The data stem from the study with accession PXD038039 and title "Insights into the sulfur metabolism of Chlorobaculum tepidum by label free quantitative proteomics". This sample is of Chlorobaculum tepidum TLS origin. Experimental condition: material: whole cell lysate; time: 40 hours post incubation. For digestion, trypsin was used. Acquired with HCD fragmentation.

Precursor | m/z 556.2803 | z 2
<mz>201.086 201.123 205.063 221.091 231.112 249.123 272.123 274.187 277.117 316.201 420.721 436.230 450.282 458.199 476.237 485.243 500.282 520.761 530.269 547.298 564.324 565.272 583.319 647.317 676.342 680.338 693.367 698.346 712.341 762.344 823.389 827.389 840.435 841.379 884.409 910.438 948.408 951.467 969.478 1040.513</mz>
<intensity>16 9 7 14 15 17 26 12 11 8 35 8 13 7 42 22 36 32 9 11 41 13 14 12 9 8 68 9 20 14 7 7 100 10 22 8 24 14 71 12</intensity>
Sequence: AAEFENFRK
P(correct): 0.99
Chemical formula: C50H74N14O15
Theoretical neutral mass: 1110.5458 Da
Precursor mass error: +0.2 ppm
Matched intensity: 65%
Cleavages seen: 6 of 8
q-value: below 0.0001
From protein: Protein GrpE (grpE, Q8KCD7)
Location: 63-71
Taxon: Chlorobaculum tepidum
Neutral mass: 1110.546 Da
Residues the ladder does not order: F7-K9
Fragment assignments:
201.086: int AE
249.123: int EF-CO
272.123: b3
277.117: int EF
420.721: y6(2+)
450.282: y3
476.237: y7-H2O(2+)
485.243: y7(2+)
520.761: y8(2+)
547.298: y4-NH3
564.324: y4
676.342: y5-NH3
693.367: y5
840.435: y6
951.467: y7-H2O
969.478: y7
1040.513: y8
Looks chimeric with: YGEDM(ox)PEVR/2 at m/z 556.24, with b2 221.091, y2 274.187, y4 500.282, y5 647.317, y6 762.344, y8 948.408